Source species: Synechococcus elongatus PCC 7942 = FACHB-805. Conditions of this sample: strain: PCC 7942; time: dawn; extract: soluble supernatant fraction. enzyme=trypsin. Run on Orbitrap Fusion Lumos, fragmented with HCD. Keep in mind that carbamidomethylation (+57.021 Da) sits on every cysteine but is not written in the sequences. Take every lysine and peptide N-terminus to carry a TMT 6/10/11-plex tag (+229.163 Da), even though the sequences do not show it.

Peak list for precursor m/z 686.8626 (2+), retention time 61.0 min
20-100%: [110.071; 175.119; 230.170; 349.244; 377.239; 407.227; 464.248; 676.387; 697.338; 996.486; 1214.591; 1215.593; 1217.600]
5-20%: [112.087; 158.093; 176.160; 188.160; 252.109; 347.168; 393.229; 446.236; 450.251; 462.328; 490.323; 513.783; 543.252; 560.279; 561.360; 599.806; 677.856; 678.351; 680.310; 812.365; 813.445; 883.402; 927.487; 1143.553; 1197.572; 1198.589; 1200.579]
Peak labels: 110.071 is imm(H), 112.087 is imm(R-NH3), 158.093 is y1-NH3+, 175.119 is y1+, 230.170 is cleaved tag, 252.109 is internal-HN, 347.168 is y3+, 349.244 is a1+, 377.239 is b1+, 407.227 is b5++, 446.236 is y4+, 462.328 is a2+, 464.248 is b6++, 490.323 is b2+, 513.783 is b7++, 543.252 is y5-NH3+, 560.279 is y5+, 561.360 is b3+, 599.806 is b9++, 676.387 is b4+, 677.856 is prec-H2O++, 678.351 is prec-NH3++, 680.310 is y6-NH3+, 697.338 is y6+, 812.365 is y7+, 813.445 is b5+, 883.402 is y8+, 927.487 is b6+, 996.486 is y9+
Candidate: FLADHNVGDR
Match confidence: 0.99
Formula: C57[13C]4H94N17[15N]O18 | Theoretical neutral mass: 1371.7098 Da | Intensity explained: 77% | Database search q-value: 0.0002 | Measured neutral mass: 1371.711 Da | Stretches of unproven order: G8-D9